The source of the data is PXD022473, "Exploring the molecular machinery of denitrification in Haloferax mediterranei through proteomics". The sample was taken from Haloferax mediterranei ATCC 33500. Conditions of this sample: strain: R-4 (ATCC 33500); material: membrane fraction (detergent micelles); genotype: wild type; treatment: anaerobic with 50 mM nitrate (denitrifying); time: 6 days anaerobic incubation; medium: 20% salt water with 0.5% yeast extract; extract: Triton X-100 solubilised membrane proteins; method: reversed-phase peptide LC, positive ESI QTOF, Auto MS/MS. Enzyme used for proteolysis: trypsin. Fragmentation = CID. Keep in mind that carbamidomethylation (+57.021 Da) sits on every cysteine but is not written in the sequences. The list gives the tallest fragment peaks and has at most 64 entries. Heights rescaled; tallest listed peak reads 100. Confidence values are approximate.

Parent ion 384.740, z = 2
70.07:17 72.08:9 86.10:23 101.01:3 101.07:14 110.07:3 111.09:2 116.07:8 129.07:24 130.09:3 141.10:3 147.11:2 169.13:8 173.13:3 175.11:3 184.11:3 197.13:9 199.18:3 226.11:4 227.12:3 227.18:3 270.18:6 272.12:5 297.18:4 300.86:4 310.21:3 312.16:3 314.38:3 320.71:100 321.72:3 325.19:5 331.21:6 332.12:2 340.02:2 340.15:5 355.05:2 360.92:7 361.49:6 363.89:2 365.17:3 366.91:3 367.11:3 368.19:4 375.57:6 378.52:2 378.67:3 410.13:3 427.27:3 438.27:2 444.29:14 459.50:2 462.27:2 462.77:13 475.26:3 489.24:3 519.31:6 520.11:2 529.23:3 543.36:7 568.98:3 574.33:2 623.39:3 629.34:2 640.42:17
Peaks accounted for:
- y3 +GVR, 331.21
- y4 +L, 444.29
- y5 +V, 543.36
- y6 +P, 640.42
- y6++, 320.71
- b2 +GA, 129.07
- b4 +PV, 325.19
- b5 +L, 438.27
- y4-NH3, 427.27
- y6-NH3, 623.39
- a2, 101.07
- int VLG, 270.18
- P immonium, 70.07
- V immonium, 72.08
- L/I immonium, 86.10
Call: GAPVLGVR [0.95]
PTMs: none
Calculated mass: 767.4654 Da
Share of listed intensity explained: 58%
Cleavages seen: 4 of 7
Protein: Proteasome subunit alpha (psmA, I3R8M7)
Residues the ladder does not order: G1-A2, G6-R8